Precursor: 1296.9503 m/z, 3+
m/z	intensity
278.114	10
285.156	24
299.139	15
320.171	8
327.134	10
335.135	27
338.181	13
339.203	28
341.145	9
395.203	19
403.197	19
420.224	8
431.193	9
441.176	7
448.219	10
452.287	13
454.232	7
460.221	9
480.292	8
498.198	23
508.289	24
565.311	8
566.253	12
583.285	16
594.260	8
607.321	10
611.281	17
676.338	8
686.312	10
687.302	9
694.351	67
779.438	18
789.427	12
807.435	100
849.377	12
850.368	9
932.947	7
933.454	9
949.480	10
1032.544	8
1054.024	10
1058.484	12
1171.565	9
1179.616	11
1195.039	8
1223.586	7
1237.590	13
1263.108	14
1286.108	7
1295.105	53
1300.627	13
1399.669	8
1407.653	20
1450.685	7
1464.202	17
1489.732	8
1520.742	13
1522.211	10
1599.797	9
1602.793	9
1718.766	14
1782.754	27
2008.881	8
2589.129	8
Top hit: LSHGLGEIPQFSWFHQIEM(+15.99)GYDPQLIYYNGIGY - very high
PTMs: oxidation on M19
Calculated monoisotopic mass: 3887.8294 Da
Mass error: -0.1 ppm
Intensity explained: 70%
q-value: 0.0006
Protein match: Larval serum protein 1 alpha chain (Lsp1alpha, P11995)
Location: 370-402
Residues whose order the peaks leave open: L1-H3, P9-Q10, S12-F14, H15-Q16, I17-E18, M19-Y21, P23-Q24, Y28-Y33
Fragment annotation:
y6: 686.312
y7: 849.377
b3: 338.181
b4: 395.203
b5: 508.289
b6: 565.311
b7: 694.351
b8: 807.435
b10: 1032.544
b11: 1179.616
b14: 1599.797
b16(2+): 932.947
b18(2+): 1054.024
b21(2+): 1237.590
b22(2+): 1295.105
b24(2+): 1407.653
b25(2+): 1464.202
b26(2+): 1520.742
b3-18: 320.171
b7-18: 676.338
b8-18: 789.427
b22-18(2+): 1286.108
a5: 480.292
a8: 779.438
int. YN: 278.114
int. NGI: 285.156
int. YY-28: 299.139
int. YY: 327.134
int. YNG: 335.135
int. IPQ: 339.203
int. DPQ: 341.145
int. YYN: 441.176
int. YNGI: 448.219
int. PQLI: 452.287
int. DPQL: 454.232
int. PQFS: 460.221
int. YYNG: 498.198
b16(2+) isotope: 933.454

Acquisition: The sample was prepared from Drosophila melanogaster. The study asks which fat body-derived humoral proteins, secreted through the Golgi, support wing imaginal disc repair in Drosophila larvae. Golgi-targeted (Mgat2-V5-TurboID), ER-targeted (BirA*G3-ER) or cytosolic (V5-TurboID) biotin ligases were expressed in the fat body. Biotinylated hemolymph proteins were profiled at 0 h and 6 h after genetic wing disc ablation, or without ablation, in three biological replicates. Larval hemolymph was collected; biotinylated proteins were captured on NeutrAvidin beads, trypsin-digested and desalted on SDB tips. Peptides ran on EASY-nLC 1200 with a C18 nano column and Q Exactive in data-dependent mode, with label-free quantification. Sample details: material: larval hemolymph; genotype: fat body Mgat2-V5-TurboID (Golgi-targeted); treatment: wing disc ablation. The peptides come from proteins digested with trypsin. Peptides were fragmented with HCD and the spectra were recorded on Q Exactive.